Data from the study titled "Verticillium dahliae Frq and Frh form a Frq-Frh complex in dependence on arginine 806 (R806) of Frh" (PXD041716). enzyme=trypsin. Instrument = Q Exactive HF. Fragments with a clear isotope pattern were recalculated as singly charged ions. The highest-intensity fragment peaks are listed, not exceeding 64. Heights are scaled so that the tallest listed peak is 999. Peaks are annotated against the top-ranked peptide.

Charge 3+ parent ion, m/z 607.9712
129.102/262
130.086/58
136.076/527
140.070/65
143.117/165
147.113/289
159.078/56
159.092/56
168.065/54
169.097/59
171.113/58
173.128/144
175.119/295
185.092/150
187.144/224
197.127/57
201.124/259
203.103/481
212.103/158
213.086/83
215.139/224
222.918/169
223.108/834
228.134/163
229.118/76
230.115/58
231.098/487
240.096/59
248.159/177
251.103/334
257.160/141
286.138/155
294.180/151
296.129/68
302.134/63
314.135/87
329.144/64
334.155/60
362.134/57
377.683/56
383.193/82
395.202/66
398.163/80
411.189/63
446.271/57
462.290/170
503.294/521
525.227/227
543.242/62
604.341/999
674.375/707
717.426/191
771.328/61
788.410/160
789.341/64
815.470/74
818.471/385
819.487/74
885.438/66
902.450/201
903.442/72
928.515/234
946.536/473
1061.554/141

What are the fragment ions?
y1 +K 147.113
y2 +T 248.159
y4 +TL 462.290
y6 +PD 674.375
y7 +N 788.410
y8 +N 902.450
b3 +QEA 329.144
b5 +VD 543.242
y1-H2O 129.102
y1-NH3 130.086
y8-NH3 885.438
b2-H2O 240.096
b4-NH3 411.189
b5-H2O 525.227
b7-H2O 789.341
a2 230.115
AVD internal 286.138
PDT internal 314.135
imm(Y) 136.076

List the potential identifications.
QEAVDYTLNNPDTLTK (0.90)

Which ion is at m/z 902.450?
The peak at m/z 902.450 belongs to y8, i.e. the last 8 residues (NNPDTLTK), charge 1+.

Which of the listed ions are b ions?
b3 and b5.